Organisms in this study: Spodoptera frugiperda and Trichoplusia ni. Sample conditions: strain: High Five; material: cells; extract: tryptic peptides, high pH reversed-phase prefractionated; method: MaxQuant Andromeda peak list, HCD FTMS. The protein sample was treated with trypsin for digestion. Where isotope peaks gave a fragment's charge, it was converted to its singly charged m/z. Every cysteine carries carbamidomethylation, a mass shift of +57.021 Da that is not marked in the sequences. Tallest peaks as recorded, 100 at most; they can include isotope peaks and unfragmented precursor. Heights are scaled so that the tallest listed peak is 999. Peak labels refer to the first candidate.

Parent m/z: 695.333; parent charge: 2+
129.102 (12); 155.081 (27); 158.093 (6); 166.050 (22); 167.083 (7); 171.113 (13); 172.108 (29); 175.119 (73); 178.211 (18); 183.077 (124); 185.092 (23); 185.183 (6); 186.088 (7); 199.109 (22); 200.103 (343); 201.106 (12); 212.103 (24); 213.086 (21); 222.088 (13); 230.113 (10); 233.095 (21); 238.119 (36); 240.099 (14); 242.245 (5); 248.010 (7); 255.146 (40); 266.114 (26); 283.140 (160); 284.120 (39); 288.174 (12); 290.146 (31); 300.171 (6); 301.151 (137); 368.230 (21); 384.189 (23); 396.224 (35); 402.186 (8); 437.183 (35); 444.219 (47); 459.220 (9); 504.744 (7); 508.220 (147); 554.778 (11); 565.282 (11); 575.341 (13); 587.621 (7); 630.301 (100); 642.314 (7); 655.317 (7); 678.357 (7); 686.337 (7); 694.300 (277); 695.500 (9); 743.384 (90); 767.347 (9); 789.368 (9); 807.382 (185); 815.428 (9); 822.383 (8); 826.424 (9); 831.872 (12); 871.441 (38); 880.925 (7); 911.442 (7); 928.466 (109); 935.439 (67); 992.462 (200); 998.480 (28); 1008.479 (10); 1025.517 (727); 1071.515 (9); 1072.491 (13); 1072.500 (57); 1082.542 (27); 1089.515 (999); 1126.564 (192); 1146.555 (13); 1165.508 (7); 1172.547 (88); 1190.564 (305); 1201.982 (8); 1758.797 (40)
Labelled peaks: y1 = 175.119; y2 = 290.146; y3 = 437.183; y4 = 508.220; y6 = 807.382; y7 = 935.439; y8 = 992.462; y9 = 1089.515; y10 = 1190.564; b2 = 200.103; b3 = 301.151; y1-NH3 = 158.093; y4-CH4SO = 444.219; y5-CH4SO = 630.301; y6-CH4SO = 743.384; y6-H2O = 789.368; y7-CH4SO = 871.441; y7-H2O^2+ = 459.220; y8-CH4SO = 928.466; y9-CH4SO = 1025.517; y9-H2O = 1071.515; y9-NH3 = 1072.491; y10-CH4SO = 1126.564; y10-H2O = 1172.547; b2-NH3 = 183.077; b3-H2O = 283.140; b7-H2O = 678.357; a2 = 172.108; internal PG = 155.081; internal TP-CO = 171.113; internal GQ = 186.088; internal TP = 199.109; internal QT-H2O = 212.103; internal QT = 230.113; internal LW = 300.171; internal QTPG = 384.189; internal PGQL = 396.224; b2 M+1 = 201.106
Possible sequences:
1) AQTPGQLWAM(ox)DR	99%
Modifications: oxidation on M10
Elemental formula: C59H92N18O19S
Calculated mass: 1388.6507 Da
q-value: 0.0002
Precursor neutral mass: 1388.651 Da